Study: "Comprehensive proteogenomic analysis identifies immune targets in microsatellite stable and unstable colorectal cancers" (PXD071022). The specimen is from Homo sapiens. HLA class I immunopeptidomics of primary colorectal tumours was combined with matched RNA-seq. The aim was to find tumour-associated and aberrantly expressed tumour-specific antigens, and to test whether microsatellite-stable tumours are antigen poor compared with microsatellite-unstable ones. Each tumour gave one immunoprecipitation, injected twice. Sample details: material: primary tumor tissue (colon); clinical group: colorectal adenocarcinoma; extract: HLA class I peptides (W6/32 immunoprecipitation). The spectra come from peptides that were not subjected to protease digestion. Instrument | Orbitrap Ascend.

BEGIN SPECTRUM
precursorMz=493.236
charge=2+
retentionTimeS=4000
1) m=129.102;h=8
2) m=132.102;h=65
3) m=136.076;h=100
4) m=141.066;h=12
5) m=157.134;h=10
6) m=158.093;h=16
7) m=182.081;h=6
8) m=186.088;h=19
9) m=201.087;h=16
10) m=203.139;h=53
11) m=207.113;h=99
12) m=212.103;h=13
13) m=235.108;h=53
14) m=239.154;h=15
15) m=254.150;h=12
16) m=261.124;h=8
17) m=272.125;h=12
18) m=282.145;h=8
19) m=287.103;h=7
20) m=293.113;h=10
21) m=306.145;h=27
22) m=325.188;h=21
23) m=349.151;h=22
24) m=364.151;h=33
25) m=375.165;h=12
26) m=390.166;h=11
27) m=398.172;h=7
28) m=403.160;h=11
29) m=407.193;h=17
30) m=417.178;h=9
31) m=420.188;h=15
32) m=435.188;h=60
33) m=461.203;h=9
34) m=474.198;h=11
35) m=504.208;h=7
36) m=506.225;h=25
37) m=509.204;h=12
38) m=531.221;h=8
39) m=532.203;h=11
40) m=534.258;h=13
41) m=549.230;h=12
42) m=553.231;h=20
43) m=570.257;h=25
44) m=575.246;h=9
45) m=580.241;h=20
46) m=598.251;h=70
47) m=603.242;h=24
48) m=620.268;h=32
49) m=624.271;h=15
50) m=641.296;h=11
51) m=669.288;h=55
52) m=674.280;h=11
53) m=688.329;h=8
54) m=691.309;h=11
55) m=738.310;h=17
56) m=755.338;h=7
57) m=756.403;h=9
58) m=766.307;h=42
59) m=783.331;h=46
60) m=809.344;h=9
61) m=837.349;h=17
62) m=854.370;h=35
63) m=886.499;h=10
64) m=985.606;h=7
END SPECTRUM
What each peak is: [(132.10, "y1"), (203.14, "y2"), (235.11, "b2"), (306.15, "b3"), (435.19, "b4"), (598.25, "b5"), (669.29, "b6"), (783.33, "b7"), (854.37, "b8"), (534.26, "y5-17"), (417.18, "b4-18"), (580.24, "b5-18"), (766.31, "b7-17"), (837.35, "b8-17"), (207.11, "a2"), (407.19, "a4"), (570.26, "a5"), (641.30, "a6"), (755.34, "a7"), (158.09, "int AN-28"), (186.09, "int AN"), (201.09, "int AE"), (272.13, "int AAE"), (293.11, "int EY"), (349.15, "int YAN"), (364.15, "int AEY"), (420.19, "int YANA"), (136.08, "immonium Y")]
Top hit: YAAEYANAL
ID confidence: confident, 99%
Modifications: none | Elemental formula: C45H64N10O15 | Share of listed intensity explained: 69% | Bond coverage: 7 of 8 | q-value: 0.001 | Protein: Dual oxidase maturation factor 2 (DUOXA2, Q1HG44) | Position in protein: 138-146 | Species: Homo sapiens | Stretches of unproven order: Y1-A2